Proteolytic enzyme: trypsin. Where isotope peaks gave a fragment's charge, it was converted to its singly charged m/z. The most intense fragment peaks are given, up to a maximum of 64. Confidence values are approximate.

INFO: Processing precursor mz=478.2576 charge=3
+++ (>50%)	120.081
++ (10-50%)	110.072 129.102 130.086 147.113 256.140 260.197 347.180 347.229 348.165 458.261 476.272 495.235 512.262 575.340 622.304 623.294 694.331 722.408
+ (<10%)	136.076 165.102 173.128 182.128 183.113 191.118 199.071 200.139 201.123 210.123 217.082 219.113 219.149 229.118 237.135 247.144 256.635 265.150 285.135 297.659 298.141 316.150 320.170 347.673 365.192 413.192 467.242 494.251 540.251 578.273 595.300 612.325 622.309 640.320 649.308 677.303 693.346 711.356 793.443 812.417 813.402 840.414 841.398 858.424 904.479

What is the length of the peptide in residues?
Residues: 12.

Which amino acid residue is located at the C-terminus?
Lysine [K].

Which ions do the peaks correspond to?
y1 +K	147.113
y2 +L	260.197
y3 +S	347.229
y4 +E	476.272
y5 +V	575.340
y6 +F	722.408
y7 +A	793.443
b3 +QVH	365.192
b4 +F	512.262
b4++	256.635
b5 +Q	640.320
b6 +A	711.356
b7 +F	858.424
y1-H2O	129.102
y1-NH3	130.086
y4-H2O	458.261
y8-NH3	904.479
b2-H2O	210.123
b3-H2O	347.180
b3-NH3	348.165
b4-H2O	494.251
b4-NH3	495.235
b5-H2O	622.309
b5-NH3	623.294
b6-H2O	693.346
b6-NH3	694.331
b7-H2O	840.414
b7-NH3	841.398
a2	200.139
a5	612.325
SL-CO internal	173.128
SL-H2O internal	183.113
AF-CO internal	191.118
ES-H2O internal	199.071
SL internal	201.123
ES internal	217.082
AF internal	219.113
FV-CO internal	219.149
VE internal	229.118
VH internal	237.135
FV internal	247.144
HF internal	285.135
VES-H2O internal	298.141
VES internal	316.150
HFQ internal	413.192
immonium H	110.072
immonium F	120.081

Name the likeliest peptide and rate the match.
QVHFQAFVESLK - 0.99

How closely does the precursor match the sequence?
By calculation the m/z is 478.2576, which means an error of -0.1 ppm.

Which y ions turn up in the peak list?
y1, y2, y3, y4, y5, y6 and y7.

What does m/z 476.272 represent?
m/z 476.272 = y4; the last 4 residues (ESLK), charge 1+.